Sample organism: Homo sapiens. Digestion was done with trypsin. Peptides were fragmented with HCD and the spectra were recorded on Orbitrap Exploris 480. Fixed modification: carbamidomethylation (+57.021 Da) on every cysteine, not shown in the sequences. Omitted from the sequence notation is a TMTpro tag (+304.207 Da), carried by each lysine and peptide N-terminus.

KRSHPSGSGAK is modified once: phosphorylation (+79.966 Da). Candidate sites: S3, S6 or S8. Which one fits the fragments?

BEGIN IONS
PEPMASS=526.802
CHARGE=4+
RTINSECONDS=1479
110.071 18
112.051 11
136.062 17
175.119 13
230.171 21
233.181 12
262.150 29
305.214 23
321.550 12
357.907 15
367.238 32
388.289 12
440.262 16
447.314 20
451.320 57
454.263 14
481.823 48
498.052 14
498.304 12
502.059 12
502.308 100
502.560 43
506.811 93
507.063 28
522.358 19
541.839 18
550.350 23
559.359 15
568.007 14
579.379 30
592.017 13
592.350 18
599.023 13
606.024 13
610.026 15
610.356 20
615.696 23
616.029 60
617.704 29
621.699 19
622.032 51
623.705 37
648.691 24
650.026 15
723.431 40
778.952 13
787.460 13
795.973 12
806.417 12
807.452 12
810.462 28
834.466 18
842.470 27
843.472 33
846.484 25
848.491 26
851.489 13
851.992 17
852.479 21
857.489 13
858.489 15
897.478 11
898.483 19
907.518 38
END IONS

S3 bears the modification, and the peptide is KRS[+79.9663]HPSGSGAK. Ion(s) y7++ at 454.263, y6 at 810.462 and y7 at 907.518: match for S3, no match for S6. Compatible with y5 at 723.431, y6 at 810.462 and y7 at 907.518: S3. Not compatible: S8.

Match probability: 0.99
Matched peaks:
- prec-H3PO4++++, 502.308
- y1, 451.320
- b3-H3PO4++, 481.823
- prec-H3PO4++++ M+1, 502.560
- y5, 723.431
- y7, 907.518
- y3, 579.379
- y6, 810.462
- b4-H3PO4++, 550.350
- cleaved tag, 305.214
- b2++, 447.314
- y2, 522.358
- imm(H), 110.071
- y7++, 454.263